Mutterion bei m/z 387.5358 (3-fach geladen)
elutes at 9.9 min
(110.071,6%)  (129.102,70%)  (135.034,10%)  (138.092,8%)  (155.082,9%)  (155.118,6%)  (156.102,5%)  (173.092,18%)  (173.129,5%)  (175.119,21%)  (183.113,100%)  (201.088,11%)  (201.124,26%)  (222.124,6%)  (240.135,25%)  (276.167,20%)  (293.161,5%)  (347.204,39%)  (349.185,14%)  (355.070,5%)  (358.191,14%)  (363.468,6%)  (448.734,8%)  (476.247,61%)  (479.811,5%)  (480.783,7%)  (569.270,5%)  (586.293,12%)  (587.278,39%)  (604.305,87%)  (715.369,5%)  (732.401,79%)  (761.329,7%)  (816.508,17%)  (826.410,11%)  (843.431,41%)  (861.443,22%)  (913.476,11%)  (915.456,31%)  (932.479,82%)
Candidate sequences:
  EVAEKQEATR (prob. 99%)
PTMs: none; Elemental formula: C47H81N15O19; Mass error: +1.9 ppm; Share of listed intensity explained: 64%; Bond coverage: 8 of 9; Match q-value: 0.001; Observed mass: 1159.586 Da
What each peak is:
(110.071,6%)(unknown)  (129.102,70%)(unknown)  (135.034,10%)(unknown)  (138.092,8%)(unknown)  (155.082,9%)(AT-H2O internal)  (155.118,6%)(unknown)  (156.102,5%)(unknown)  (173.092,18%)(AT internal)  (173.129,5%)(unknown)  (175.119,21%)(y1)  (183.113,100%)(unknown)  (201.088,11%)(AE internal)  (201.124,26%)(a2)  (222.124,6%)(unknown)  (240.135,25%)(unknown)  (276.167,20%)(y2)  (293.161,5%)(unknown)  (347.204,39%)(y3)  (349.185,14%)(unknown)  (355.070,5%)(unknown)  (358.191,14%)(y6-NH3++)  (363.468,6%)(unknown)  (448.734,8%)(unknown)  (476.247,61%)(y4)  (479.811,5%)(unknown)  (480.783,7%)(unknown)  (569.270,5%)(unknown)  (586.293,12%)(y5-H2O)  (587.278,39%)(y5-NH3)  (604.305,87%)(y5)  (715.369,5%)(y6-NH3)  (732.401,79%)(y6)  (761.329,7%)(unknown)  (816.508,17%)(unknown)  (826.410,11%)(unknown)  (843.431,41%)(y7-H2O)  (861.443,22%)(y7)  (913.476,11%)(unknown)  (915.456,31%)(y8-NH3)  (932.479,82%)(y8)

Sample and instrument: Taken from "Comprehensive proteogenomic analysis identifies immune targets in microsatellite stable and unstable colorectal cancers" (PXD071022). The specimen is from Homo sapiens. No protease was added before measurement. Instrument | Orbitrap Ascend.